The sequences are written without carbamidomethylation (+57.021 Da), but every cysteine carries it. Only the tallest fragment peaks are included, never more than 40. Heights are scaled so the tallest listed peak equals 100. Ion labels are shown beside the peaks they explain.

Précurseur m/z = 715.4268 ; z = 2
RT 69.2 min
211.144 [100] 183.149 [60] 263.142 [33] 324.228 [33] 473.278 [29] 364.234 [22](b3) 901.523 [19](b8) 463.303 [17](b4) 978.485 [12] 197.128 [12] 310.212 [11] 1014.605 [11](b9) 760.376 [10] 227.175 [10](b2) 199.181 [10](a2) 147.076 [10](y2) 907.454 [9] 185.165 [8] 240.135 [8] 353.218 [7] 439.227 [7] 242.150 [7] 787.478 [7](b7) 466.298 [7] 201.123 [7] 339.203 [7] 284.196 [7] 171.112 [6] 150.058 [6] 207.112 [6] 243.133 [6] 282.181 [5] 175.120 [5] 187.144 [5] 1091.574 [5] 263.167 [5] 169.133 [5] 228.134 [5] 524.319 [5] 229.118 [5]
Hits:
1) LIHVPLNNILVGGA	0.99
Elemental formula: C66H112N18O17 | Theoretical neutral mass: 1428.8453 Da | Intensity explained: 19% | Backbone bonds with an ion: 7 of 13 | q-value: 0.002 | Taxon: Madurella mycetomatis

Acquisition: Sample: Madurella mycetomatis. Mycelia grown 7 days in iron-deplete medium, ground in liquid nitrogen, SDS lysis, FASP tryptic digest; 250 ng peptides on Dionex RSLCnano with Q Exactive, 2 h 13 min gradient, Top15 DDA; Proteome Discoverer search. Conditions of this sample: strain: MM55; material: mycelia; treatment: iron limitation; time: 7 days; medium: iron-deplete yeast nitrogen base with glucose and glutamine, pH 6.5; extract: SDS lysate, FASP tryptic digest. Protein cleavage by trypsin. For these measurements the instrument was Q Exactive and fragmentation was done by HCD.